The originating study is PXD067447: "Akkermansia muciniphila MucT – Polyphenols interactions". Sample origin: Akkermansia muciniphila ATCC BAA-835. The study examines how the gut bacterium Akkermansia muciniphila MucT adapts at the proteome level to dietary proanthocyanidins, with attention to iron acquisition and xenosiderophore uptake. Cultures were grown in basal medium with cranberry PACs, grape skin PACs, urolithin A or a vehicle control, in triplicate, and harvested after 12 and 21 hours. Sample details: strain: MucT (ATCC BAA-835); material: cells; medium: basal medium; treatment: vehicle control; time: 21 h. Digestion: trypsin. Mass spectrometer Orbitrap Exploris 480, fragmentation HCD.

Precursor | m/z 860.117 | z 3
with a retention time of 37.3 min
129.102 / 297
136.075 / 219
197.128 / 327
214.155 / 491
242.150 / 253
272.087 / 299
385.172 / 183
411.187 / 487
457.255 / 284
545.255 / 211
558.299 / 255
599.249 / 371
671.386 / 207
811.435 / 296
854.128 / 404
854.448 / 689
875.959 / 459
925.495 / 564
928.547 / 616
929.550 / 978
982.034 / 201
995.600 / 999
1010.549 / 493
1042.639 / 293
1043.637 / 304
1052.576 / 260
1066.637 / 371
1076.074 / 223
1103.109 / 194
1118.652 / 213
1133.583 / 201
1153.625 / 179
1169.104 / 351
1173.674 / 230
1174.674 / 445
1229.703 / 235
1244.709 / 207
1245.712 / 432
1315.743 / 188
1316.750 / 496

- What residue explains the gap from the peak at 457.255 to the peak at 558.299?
  A gap of 101.044 fits threonine (T), residue mass 101.048.

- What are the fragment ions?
  y4 457.255 | y5 558.299 | y6 671.386 | y9 995.600 | y10 1066.637 | y11 1229.703 | y14++ 811.435 | y15++ 875.959 | y16++ 925.495 | y17++ 982.034 | y18++ 1010.549 | y19++ 1076.074 | y20++ 1133.583 | y21++ 1169.104 | b2 242.150 | b4-NH3 411.187 | b6-NH3 599.249 | a2 214.155 | precursor-NH3+++ 854.448 | internal PV 197.128 | imm(Y) 136.075

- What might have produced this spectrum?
  1) QLADMGLVEYTQYAPVKLTPQGR (99%)

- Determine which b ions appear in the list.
  b2.

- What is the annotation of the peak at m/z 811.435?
  The peak at m/z 811.435 belongs to y14++, i.e. the last 14 residues (YTQYAPVKLTPQGR), charge 2+.

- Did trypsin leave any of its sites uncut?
  Missed after K17; count 1.